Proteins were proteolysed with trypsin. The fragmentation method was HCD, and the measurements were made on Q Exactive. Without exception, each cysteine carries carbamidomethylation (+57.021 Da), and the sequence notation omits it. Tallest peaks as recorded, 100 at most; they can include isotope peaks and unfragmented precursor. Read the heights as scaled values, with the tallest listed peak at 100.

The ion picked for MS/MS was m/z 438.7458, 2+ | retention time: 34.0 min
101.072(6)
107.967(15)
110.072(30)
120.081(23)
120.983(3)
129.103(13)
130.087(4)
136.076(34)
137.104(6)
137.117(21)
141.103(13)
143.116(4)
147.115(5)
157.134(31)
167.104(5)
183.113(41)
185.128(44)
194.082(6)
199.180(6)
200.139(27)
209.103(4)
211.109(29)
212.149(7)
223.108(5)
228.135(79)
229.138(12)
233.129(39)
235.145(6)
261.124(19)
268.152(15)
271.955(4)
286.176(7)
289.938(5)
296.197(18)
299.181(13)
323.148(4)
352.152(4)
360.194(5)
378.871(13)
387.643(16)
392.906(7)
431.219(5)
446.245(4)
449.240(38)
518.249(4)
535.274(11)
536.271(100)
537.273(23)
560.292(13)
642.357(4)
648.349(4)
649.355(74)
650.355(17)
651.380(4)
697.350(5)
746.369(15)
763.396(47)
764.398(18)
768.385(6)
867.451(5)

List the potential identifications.
#1 LNISYTR[Label:13C(6)15N(4)] 0.99

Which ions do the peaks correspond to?
y(4) = 536.27, b(2) = 228.14, y(5) = 649.36, y(6) = 763.40, y(1) = 185.13, y(3) = 449.24, Imm-Y = 136.08, b(2)-NH3 = 211.11, a(2) = 200.14, y(4) 13C = 537.27, y(6) 13C = 764.40, y(5) 13C = 650.36, y(6)-NH3 = 746.37, b(2) 13C = 229.14, y(2) = 286.18, internal-SYT = 352.15

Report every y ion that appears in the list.
y1, y2, y3, y4, y5 and y6.